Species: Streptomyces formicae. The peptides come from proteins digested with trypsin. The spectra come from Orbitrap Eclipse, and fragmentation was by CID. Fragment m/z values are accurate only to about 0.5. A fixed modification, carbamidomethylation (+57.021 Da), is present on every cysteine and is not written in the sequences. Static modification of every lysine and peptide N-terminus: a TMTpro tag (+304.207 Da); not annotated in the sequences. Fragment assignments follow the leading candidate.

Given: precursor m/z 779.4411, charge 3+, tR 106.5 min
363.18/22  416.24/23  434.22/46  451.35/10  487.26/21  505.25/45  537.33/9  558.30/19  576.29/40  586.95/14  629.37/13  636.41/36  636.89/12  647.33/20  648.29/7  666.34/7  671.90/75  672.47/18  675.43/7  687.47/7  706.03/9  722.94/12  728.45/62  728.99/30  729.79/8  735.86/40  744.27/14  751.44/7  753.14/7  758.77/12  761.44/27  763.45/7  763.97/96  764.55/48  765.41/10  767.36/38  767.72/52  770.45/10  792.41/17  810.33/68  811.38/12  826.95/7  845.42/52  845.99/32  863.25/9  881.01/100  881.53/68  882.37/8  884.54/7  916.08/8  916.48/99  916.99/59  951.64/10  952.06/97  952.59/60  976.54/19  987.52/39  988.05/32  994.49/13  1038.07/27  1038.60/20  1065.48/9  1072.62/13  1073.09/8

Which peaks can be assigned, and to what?
b15^2 881.01; y19^2 or b16^2 916.48; b17^2 952.06; b13^2 763.97; b11^2 671.90; y9 881.53; y8 810.33; b12^2 728.45; b14^2 845.42; y4 434.22; y5 or b2 505.25; y6 576.29; b18^2 987.52; b10^2 636.41; b19^2 1038.07; y4-H2O 416.24; y3 363.18; b2-H2O or y5-H2O 487.26; y7 647.33; b7 976.54; y6-H2O 558.30; y8-H2O 792.41; b20-H2O^2 1072.62; y7-H2O 629.37; y10 994.49; y8+i 811.38; y11 1065.48; y9+i 882.37; y7+i 648.29; b4 675.43

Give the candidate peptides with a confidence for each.
VTGLVSDPVVALAYAAAATSR
How sure: confident, 99%
Competing matches: nothing close